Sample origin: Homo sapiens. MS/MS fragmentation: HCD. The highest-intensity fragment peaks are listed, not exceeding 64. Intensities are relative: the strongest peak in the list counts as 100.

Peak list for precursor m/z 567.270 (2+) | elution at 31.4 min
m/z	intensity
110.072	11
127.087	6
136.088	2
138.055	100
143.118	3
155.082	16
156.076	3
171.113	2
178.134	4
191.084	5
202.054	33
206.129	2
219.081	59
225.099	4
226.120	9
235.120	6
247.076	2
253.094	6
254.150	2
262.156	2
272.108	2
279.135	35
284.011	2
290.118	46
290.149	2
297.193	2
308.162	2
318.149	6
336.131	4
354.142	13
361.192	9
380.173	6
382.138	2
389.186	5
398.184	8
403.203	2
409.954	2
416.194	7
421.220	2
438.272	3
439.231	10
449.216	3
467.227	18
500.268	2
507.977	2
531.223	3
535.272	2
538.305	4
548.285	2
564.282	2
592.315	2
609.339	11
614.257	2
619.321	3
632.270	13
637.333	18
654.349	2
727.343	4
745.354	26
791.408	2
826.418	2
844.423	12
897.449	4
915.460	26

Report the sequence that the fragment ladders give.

Precursor record: m/z 567.270 | charge 2+ | neutral mass 1132.525 Da.

y ions in order from the C-terminus, measured from water plus a proton (19.018):
y2 279.135: +260.117 = possibly L/I + M(+15.99), or P + Y (order not shown)
y3 416.194: +137.059 = H
y4 531.223: +115.029 = D
y5 632.270: +101.047 = T
y6 745.354: +113.084 = L/I
y7 844.423: +99.069 = V
y8 915.460: +71.037 = A
Last y -> MH+ (whole peptide): 218.07 = possibly A + M(+15.99), or M + S (order not shown)

For the b series, read from the N-terminus and start from a proton (1.007):
b2 219.081: +218.074 = possibly A + M(+15.99), or M + S (order not shown)
b3 290.118: +71.037 = A
b4 389.186: +99.068 = V

What the steps support is <218.074>AVLTDH<260.117>; they leave the rest open. L stands for leucine or isoleucine, which have the same mass.

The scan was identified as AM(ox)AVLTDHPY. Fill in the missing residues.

218.074 Da is AM(ox), whose residues add up to 218.073.
260.117 Da is PY, whose residues add up to 260.116.
Calculated mass 1132.522 Da; observed 1132.525 Da.

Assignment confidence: confident
Labelled peaks: 279.14 y2 +PY, 416.19 y3 +H, 531.22 y4 +D, 632.27 y5 +T, 745.35 y6 +L, 844.42 y7 +V, 915.46 y8 +A, 219.08 b2 +AM(ox), 290.12 b3 +A, 389.19 b4 +V, 398.18 y3-H2O, 614.26 y5-H2O, 727.34 y6-H2O, 826.42 y7-H2O, 897.45 y8-H2O, 155.08 b2-CH4SO, 226.12 b3-CH4SO, 272.11 b3-H2O, 438.27 b5-CH4SO, 654.35 b7-CH4SO, 791.41 b8-CH4SO, 191.08 a2, 361.19 a4, 535.27 parent-CH4SO++, 143.12 int. AV-CO, 171.11 int. AV, 225.10 int. DH-CO, 235.12 int. HP, 253.09 int. DH, 318.15 int. M(ox)AV, 336.13 int. TDH-H2O, 354.14 int. TDH, 467.23 int. LTDH, 110.07 imm. H